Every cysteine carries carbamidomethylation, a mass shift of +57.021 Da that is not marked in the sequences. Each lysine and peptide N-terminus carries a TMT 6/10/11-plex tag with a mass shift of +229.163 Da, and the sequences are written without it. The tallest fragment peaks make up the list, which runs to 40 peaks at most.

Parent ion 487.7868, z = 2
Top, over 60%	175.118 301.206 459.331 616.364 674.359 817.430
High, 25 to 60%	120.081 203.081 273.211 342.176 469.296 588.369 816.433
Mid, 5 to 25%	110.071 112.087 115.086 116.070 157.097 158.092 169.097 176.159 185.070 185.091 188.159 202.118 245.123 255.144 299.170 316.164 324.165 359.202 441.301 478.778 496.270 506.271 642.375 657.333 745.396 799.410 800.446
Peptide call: APAFPSR (very strong, 98%)
Elemental formula: C42[13C]4H72N11[15N]O11
Monoisotopic mass: 973.5548 Da
Explained intensity: 62%
Cleavages seen: 4 of 6
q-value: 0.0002
Protein: Uncharacterized protein (NEMVEDRAFT_v1g226879, A7S667)
Position in protein: 89-95
Residues whose order the peaks leave open: P2-A3, P5-S6
Annotated peaks: 112.087 is imm R-NH3, 120.081 is imm F, 157.097 is int. PS-CO, 158.092 is y1-NH3, 169.097 is int. PA, 175.118 is y1, 185.091 is int. PS, 245.123 is y2-NH3, 273.211 is a1, 301.206 is b1, 316.164 is int. PAF, 342.176 is y3-NH3, 359.202 is y3, 441.301 is a3, 469.296 is b3, 478.778 is prec-H2O(2+), 506.271 is y4, 588.369 is a4, 616.364 is b4, 657.333 is y6-NH3, 674.359 is y6, 800.446 is b6

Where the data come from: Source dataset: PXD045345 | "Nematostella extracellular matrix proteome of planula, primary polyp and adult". Organism of origin: Nematostella vectensis. Recorded for this sample: material: decellularized mesoglea (extracellular matrix). Protease for the digest: trypsin. Source instrument: Q Exactive.